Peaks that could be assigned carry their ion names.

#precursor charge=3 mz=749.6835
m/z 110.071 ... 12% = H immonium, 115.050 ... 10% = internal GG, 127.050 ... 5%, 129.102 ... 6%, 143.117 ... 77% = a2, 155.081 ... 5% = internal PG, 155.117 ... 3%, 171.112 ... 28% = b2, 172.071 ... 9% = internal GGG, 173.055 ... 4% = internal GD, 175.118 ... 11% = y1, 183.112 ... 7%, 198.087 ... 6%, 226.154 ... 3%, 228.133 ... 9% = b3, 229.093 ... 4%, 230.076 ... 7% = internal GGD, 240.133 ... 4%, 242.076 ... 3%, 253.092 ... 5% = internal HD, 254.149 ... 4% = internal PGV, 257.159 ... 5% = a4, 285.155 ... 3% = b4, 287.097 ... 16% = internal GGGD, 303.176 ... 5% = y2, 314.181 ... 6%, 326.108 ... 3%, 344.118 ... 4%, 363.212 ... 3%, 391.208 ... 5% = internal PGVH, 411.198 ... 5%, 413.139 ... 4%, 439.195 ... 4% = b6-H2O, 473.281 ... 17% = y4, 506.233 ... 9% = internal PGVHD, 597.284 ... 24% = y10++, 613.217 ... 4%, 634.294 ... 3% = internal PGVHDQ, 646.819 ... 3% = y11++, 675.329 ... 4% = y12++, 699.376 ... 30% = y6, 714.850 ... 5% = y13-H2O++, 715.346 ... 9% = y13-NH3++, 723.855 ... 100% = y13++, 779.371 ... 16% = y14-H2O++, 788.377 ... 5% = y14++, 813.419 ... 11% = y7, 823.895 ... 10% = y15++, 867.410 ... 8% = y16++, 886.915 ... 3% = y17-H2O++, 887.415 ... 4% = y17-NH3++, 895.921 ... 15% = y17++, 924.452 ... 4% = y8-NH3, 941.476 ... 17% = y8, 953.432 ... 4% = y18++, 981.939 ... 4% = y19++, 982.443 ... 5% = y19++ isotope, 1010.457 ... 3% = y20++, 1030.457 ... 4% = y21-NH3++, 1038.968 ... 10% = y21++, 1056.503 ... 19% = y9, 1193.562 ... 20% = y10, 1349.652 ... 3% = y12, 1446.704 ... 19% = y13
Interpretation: GLGGGDGSAEPGVHDQNPEGLQR, 0.99
Theoretical neutral mass: 2246.0312 Da
Mass error: -1.1 ppm
Explained intensity: 90%
Cleavages seen: 19 of 22
Protein's organism: Drosophila melanogaster

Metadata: The sample was taken from Drosophila melanogaster. Digestion: trypsin. Mass spectrometer: Q Exactive. Fragmentation method: HCD.